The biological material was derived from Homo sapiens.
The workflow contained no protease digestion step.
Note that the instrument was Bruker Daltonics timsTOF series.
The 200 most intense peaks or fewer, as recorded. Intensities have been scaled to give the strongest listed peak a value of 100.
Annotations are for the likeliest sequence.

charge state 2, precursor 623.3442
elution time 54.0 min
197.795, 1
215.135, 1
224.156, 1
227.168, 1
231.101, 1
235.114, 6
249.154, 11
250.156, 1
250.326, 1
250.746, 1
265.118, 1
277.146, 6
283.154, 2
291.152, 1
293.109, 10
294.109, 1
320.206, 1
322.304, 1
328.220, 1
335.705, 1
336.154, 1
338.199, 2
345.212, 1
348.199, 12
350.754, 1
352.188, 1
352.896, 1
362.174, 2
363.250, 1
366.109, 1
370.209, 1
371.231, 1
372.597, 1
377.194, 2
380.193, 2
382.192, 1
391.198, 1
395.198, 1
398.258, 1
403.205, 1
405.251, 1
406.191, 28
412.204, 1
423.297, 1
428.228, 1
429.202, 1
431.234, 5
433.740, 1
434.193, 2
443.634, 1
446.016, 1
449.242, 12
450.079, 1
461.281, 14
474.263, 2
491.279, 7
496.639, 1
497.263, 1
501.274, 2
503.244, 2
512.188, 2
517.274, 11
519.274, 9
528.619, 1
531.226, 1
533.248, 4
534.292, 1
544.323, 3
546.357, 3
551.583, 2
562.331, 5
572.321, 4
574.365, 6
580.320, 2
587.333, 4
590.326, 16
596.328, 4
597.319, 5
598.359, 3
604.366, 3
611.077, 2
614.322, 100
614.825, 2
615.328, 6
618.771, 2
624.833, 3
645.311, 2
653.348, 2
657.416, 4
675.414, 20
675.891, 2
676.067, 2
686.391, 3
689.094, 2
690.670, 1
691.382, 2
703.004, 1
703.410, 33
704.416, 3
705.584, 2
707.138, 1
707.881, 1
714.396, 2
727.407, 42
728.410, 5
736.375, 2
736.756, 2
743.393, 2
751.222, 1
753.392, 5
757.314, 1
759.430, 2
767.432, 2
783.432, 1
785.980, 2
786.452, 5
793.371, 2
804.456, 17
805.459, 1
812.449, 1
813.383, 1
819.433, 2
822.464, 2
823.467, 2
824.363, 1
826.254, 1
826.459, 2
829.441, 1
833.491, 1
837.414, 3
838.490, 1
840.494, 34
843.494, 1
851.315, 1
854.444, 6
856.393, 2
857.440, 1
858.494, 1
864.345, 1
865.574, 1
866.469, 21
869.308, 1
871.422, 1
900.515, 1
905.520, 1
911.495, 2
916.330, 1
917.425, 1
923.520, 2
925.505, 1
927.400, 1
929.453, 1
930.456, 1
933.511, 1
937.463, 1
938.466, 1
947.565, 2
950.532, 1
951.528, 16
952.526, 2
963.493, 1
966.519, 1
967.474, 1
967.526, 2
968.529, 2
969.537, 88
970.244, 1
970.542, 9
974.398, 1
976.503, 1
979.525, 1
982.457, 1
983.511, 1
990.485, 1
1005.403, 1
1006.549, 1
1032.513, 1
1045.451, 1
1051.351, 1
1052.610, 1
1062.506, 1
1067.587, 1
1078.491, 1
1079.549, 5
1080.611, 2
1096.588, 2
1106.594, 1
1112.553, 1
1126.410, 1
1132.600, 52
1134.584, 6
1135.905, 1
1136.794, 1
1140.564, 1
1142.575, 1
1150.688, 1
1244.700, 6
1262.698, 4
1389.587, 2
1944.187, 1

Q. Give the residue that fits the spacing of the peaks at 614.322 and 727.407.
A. It works out to 113.085, which fits leucine or isoleucine (L/I) (residue mass 113.084).

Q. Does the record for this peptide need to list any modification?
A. Nope.

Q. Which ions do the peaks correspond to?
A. 517.274 y4+ | 614.322 y5+ +P | 727.407 y6+ +L | 840.494 y7+ +L | 969.537 y8+ +E | 1132.600 y9+ +Y | 277.146 b2+ +IY | 406.191 b3+ +E | 519.274 b4+ +L | 866.469 b7+ +LPH | 433.740 b7++ | 979.525 b8+ +I | 1080.611 b9+ +T | 596.328 y5-H2O+ | 822.464 y7-H2O+ | 951.528 y8-H2O+ | 501.274 b4-H2O+ | 249.154 a2+ | 491.279 a4+ | 1052.610 a9+ | 215.135 int IT | 235.114 int PH | 265.118 int YE-CO | 293.109 int YE | 348.199 int LPH | 449.242 int PHIT | 461.281 int LLPH | 250.156 a2+ 13C | 294.109 int YE 13C | 615.328 y5+ 13C | 728.410 y6+ 13C | 823.467 y7-H2O+ 13C | 952.526 y8-H2O+ 13C | 970.542 y8+ 13C

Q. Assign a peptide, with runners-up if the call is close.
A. IYELLPHITF, confident